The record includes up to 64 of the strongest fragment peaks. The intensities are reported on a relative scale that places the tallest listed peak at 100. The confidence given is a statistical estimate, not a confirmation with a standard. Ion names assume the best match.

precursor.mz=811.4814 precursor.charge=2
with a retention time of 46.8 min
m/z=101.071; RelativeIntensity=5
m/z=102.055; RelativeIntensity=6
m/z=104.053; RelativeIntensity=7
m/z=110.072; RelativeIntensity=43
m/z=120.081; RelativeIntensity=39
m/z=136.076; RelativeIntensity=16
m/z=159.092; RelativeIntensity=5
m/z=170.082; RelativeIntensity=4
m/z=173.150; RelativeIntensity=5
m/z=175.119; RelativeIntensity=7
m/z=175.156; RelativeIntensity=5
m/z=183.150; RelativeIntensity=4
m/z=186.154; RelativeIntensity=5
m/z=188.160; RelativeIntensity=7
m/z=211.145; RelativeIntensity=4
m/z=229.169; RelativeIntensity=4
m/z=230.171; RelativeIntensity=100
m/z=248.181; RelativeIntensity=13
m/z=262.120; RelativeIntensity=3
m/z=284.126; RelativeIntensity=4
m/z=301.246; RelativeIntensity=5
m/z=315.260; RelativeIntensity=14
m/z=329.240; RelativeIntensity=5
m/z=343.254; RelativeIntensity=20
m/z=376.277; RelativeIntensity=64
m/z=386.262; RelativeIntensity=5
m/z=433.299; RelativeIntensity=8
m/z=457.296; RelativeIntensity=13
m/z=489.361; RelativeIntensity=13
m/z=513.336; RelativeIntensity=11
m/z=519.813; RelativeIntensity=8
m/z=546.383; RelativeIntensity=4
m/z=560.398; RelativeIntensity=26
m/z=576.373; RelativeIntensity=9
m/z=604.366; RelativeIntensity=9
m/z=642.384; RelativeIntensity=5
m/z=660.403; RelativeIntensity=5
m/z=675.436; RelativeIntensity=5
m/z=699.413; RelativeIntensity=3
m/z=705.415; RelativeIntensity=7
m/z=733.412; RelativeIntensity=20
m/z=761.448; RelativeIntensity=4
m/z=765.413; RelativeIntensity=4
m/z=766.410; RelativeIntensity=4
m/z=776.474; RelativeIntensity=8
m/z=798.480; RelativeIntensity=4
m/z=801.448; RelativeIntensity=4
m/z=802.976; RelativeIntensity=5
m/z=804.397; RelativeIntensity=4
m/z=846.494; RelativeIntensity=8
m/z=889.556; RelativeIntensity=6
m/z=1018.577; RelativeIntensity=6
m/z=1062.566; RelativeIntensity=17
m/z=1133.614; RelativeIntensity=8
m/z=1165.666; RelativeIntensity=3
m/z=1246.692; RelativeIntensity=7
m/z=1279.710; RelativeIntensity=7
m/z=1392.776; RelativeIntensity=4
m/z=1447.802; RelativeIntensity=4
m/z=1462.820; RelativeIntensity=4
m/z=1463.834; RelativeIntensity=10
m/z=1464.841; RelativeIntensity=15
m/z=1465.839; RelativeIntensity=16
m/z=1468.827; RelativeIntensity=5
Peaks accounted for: y1 +K(tmt) (376.277), y2 +L (489.361), y3 +A (560.398), y5 +TD (776.474), y6 +L (889.556), y8 +FE (1165.666), y9 +N (1279.710), b1 +(tmt)-L (343.254), b2 +N (457.296), b3 +F (604.366), b4 +E (733.412), b5 +L (846.494), b7 +TD (1062.566), b8 +A (1133.614), b9 +L (1246.692), a1 (315.260), a3 (576.373), a4 (705.415), precursor-NH3(2+) (802.976), int(NF) (262.120), imm E (102.055), imm F (120.081), cleaved tag (230.171)
Peptide: (tmt)-LNFELTDALK(tmt) 99%
Mass error: -0.6 ppm
Share of listed intensity explained: 59%
Bonds covered: 8 of 9
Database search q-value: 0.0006
Protein's organism: Homo sapiens
Precursor neutral mass: 1620.948 Da

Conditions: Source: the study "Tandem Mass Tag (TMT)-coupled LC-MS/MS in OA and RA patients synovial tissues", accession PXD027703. The sample was sourced from Homo sapiens. Experimental condition: run type: fraction series; material: synovial tissue; mixed groups: rheumatoid arthritis pools and osteoarthritis pools; extract: high pH reversed-phase peptide fraction. Proteins were proteolysed with trypsin. Fragmentation was carried out by HCD, with Q Exactive as the instrument.